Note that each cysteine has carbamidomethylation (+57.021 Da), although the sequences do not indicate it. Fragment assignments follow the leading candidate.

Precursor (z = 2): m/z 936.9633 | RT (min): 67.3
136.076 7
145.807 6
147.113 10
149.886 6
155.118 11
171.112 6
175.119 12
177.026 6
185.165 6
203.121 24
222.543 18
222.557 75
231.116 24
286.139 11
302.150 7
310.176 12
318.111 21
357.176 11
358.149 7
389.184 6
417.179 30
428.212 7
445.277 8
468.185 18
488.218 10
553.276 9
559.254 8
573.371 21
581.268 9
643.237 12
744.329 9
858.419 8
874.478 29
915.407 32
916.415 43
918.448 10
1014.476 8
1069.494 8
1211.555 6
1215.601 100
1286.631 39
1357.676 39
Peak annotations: 147.113 is y1 | 445.277 is y5 | 573.371 is y6 | 874.478 is y8 | 1215.601 is y11 | 1286.631 is y12 | 1357.676 is y13 | 231.116 is b2 | 302.150 is b3 | 417.179 is b4 | 203.121 is a2 | 389.184 is a4 | 171.112 is int. VA | 286.139 is int. ADV | 318.111 is int. MAD | 357.176 is int. ADVA | 643.237 is int. PEDWD
Putative IDs: {"VMADVAAPEDWDKGAGIK": "99%"}
Mods: none; Chemical formula: C82H129N21O27S; Mass error: +1.8 ppm; Intensity explained: 53%; Bond coverage: 10 of 17; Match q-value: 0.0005; Protein: ATP-dependent Clp protease proteolytic subunit (KK1_010453, A0A151TW37); Position in protein: 307-324; Species: Cajanus cajan; Order taken from the database: V1-M2, P8-D10, W11-D12, G14-I17

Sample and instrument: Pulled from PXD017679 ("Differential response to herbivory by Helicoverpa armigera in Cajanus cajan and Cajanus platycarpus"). Source species: Cajanus cajan. Experimental condition: material: leaf. Proteins were subjected to digestion with trypsin. The peptides were measured on Q Exactive HF.